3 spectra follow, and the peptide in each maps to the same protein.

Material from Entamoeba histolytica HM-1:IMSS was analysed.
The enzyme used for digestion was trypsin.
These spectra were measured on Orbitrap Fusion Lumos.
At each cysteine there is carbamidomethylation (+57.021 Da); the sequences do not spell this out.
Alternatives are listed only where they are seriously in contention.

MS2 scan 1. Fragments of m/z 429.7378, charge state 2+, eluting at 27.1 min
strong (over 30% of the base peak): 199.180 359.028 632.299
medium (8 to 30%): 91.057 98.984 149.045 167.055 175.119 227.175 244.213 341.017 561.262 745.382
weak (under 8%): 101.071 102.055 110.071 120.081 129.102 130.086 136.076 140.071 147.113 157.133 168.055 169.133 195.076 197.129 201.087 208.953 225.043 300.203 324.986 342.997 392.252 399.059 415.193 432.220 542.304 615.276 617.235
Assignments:
y1 +R 175.119
y3 +QE 432.220
y4 +E 561.262
y5 +A 632.299
y6 +L 745.382
b2 +LL 227.175
y3-NH3 415.193
y5-NH3 615.276
a2 199.180
Q immonium 101.071
E immonium 102.055
Hits: {"LLAEQER": "almost certain"}

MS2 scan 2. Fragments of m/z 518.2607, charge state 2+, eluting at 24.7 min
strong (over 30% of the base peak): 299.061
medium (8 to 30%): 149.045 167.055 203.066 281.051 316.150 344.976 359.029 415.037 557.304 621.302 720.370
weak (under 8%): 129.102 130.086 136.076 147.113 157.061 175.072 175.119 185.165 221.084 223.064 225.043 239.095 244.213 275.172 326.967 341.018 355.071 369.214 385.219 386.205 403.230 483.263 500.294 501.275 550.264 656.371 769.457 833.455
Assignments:
y1 +K 147.113
y2 +Q 275.172
y3 +Q 403.230
y4 +M[+15.9949] 550.264
y5 +A 621.302
y6 +V 720.370
y7 +L 833.455
b2 +SD 203.066
b3 +L 316.150
y1-H2O 129.102
y1-NH3 130.086
y3-H2O 385.219
y3-NH3 386.205
y5-CH4SO 557.304
y6-CH4SO 656.371
y7-CH4SO 769.457
a2 175.072
Hits: {"SDLVAM[+15.9949]QQK": "almost certain"}

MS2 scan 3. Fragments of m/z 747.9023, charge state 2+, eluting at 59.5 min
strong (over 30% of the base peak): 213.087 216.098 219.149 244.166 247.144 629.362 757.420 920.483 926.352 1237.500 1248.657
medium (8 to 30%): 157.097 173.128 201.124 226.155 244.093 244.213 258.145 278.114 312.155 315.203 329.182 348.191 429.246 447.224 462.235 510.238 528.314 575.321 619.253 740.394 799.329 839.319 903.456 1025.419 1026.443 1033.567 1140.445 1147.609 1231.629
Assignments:
y2 +PK 244.166
y3 +A 315.203
y4 +N 429.246
y5 +V 528.314
y6 +T 629.362
y7 +Q 757.420
y8 +Y 920.483
y9 +L 1033.567
y10 +N 1147.609
y11 +T 1248.657
b2 +FV 247.144
b3 +T 348.191
b4 +N 462.235
b5 +L 575.321
y2-H2O 226.155
y7-NH3 740.394
y8-NH3 903.456
y11-NH3 1231.629
a2 219.149
int VT-CO 173.128
int VT 201.124
int TN 216.098
int TNL 329.182
Hits: {"FVTNLYQTVNAPK": "almost certain"}

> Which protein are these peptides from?
Calponin-homology (CH) domain-containing protein (EHI_154330, C4M596).

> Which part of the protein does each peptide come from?
FVTNLYQTVNAPK (256-268), SDLVAMQQK (472-480), LLAEQER (502-508).

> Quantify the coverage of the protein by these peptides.
They account for 29 of the protein's 946 residues (3%).